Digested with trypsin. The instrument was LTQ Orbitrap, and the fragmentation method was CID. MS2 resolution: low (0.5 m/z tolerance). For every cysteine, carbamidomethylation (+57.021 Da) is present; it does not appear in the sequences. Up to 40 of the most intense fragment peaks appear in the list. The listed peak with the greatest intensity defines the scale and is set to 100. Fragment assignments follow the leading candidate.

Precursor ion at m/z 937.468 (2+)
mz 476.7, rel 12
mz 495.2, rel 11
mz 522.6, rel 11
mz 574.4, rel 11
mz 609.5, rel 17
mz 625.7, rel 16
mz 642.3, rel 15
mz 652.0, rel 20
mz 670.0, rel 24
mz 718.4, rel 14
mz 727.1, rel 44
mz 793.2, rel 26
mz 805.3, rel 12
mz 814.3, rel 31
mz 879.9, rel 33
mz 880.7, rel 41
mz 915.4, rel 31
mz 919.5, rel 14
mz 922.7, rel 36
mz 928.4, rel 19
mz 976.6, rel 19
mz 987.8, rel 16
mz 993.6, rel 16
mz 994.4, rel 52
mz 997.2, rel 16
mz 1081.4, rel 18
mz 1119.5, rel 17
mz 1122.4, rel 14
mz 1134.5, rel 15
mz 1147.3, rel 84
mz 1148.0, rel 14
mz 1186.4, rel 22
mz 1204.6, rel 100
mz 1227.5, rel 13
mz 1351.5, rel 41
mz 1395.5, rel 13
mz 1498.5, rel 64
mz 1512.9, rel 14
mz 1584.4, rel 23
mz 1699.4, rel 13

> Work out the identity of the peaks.
793.2 is y7+ | 993.6 is y9+ | 1147.3 is y11+ | 574.4 is y11++ | 1204.6 is y12+ | 1351.5 is y13+ | 1498.5 is y14+ | 814.3 is y15++ | 670.0 is b5+ | 727.1 is b6+ | 994.4 is b9+ | 1081.4 is b10+ | 1584.4 is b15+ | 1186.4 is y12-H2O+ | 805.3 is y15-H2O++ | 652.0 is b5-H2O+ | 495.2 is a4+ | 642.3 is a5+ | 928.4 is parent-H2O++

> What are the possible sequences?
FVEFFGPGLSSMTLADR
Assignment confidence: 0.99
Close rivals: none in contention